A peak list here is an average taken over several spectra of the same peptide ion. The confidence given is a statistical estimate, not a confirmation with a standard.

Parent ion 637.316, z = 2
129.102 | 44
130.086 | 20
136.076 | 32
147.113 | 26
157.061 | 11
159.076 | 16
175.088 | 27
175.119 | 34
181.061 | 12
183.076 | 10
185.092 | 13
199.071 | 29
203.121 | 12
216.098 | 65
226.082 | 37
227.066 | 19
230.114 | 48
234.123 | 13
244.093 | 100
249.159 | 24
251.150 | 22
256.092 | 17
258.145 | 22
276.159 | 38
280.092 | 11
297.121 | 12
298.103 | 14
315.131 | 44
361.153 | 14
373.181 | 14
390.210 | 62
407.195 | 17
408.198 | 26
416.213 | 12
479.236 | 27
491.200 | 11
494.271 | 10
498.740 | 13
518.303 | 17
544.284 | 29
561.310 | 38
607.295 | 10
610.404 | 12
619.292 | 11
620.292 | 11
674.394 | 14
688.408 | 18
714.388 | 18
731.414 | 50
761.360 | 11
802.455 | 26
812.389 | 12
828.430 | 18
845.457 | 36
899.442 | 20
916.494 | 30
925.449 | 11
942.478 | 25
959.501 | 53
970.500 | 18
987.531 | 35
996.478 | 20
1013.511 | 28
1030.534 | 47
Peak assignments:
| m/z | ion |
|---|---|
| 175.119 | y1 |
| 216.098 | a2 |
| 226.082 | b2-H2O |
| 227.066 | b2-NH3 |
| 244.093 | b2 |
| 297.121 | b3-H2O |
| 298.103 | b3-NH3 |
| 315.131 | b3 |
| 373.181 | y3-NH3 |
| 390.210 | y3 |
| 544.284 | y4-NH3 |
| 561.310 | y4 |
| 674.394 | y5 |
| 714.388 | y6-NH3 |
| 731.414 | y6 |
| 828.430 | y7-NH3 |
| 845.457 | y7 |
| 942.478 | y8-NH3 |
| 959.501 | y8 |
| 1013.511 | y9-NH3 |
| 1030.534 | y9 |
Assignment: NEANNGLK[Carbamyl]NTR - 99%
Theoretical neutral mass: 1272.6171 Da
Source protein: Peptidyl-prolyl cis-trans isomerase B (ppiB, P23869)
Residues: 70-80
Protein's organism: Escherichia coli

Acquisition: Sample source (organism): Escherichia coli. The data were collected using HCD fragmentation.